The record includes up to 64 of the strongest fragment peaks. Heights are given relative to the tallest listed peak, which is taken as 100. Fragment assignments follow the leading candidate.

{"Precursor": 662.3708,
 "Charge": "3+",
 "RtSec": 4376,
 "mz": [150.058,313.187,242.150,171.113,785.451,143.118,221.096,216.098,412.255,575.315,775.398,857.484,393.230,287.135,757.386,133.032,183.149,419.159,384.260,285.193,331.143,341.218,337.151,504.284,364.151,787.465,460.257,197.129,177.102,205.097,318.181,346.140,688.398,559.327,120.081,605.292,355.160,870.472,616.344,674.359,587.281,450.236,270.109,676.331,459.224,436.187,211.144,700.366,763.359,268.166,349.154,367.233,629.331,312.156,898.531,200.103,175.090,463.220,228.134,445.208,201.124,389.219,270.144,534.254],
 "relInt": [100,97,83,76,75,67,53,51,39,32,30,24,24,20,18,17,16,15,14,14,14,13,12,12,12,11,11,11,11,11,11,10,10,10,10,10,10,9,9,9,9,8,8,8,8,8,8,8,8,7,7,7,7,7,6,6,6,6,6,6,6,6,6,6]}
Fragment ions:
- 575.315: y7+
- 688.398: y8+ +I
- 785.451: y9+ +P
- 393.230: y9++
- 898.531: y10+ +L
- 205.097: b2+ +GF
- 318.181: b3+ +L
- 201.124: y2-NH3+
- 177.102: a2+
- 120.081: imm F
Candidates, best first:
* GFLEVETPTLLPIAGGATAK	0.90
Mods: none
Monoisotopic mass: 1984.0881 Da
Protein: Lysine--tRNA ligase (lysS, A0A857DGK2)
Location: 186-205
Measured neutral mass: 1984.091 Da
Stretches of unproven order: G1-F2, E4-L10, A14-K20

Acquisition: The sample was taken from Dehalobacter restrictus. The peptides come from proteins digested with trypsin. Spectra from Orbitrap Exploris 480, fragmentation method HCD.